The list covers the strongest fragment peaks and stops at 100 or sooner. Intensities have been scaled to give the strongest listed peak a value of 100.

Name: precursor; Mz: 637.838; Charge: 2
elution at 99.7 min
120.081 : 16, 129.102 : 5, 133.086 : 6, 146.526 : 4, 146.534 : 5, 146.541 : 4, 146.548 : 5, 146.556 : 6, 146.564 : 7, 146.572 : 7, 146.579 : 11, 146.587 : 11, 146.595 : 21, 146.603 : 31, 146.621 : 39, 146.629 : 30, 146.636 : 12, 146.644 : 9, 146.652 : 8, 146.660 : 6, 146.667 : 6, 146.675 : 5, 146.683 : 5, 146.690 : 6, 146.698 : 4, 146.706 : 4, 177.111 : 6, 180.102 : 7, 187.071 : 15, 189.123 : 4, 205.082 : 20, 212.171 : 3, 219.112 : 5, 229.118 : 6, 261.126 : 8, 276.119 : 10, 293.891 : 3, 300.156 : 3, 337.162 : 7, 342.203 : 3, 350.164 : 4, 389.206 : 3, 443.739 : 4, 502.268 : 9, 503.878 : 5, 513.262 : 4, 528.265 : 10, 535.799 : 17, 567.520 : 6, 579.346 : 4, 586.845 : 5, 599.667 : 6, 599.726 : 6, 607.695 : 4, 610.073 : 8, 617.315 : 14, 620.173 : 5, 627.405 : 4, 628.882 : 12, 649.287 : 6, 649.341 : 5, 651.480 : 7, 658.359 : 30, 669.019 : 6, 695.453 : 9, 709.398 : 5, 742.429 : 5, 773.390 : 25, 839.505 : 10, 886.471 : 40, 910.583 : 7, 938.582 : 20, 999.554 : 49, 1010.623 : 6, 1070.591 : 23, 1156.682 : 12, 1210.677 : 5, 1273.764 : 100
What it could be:
- LM(+15.99)LQGVDLLADA | 99%
Mods: oxidation on M2
Molecular formula: C55H95N13O19S
Matched intensity: 29%
Bond coverage: 7 of 11
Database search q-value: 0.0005
Source protein: 60 kDa heat shock protein, mitochondrial (HSPD1, P10809)
Residues: 39-50
Measured neutral mass: 1273.661 Da
Residues whose order the peaks leave open: L1-M2, L3-Q4, G5-V6, D11-A12
Ions assigned: 999.554: b9+; 886.471: b8+; 658.359: b6+; 773.390: b7+; 1070.591: b10+; 205.082: y2+; 187.071: y2-H2O+; 617.315: y6+; 276.119: y3+; 502.268: b4+; 261.126: b2+; 342.203: internal-DLL; 389.206: y4+; 300.156: internal-LAD

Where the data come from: The sample material stems from Homo sapiens. Recorded for this sample: run type: fraction series; strain: SK-N-MC expressing HLA-A*02:01; material: cells; health: Ewing sarcoma; treatment: untreated; extract: HLA class I peptides (bb7.2 immunoprecipitation); fraction: 9. The peptides under study were measured in the absence of a protease digestion step. The measurements were made on Orbitrap Fusion.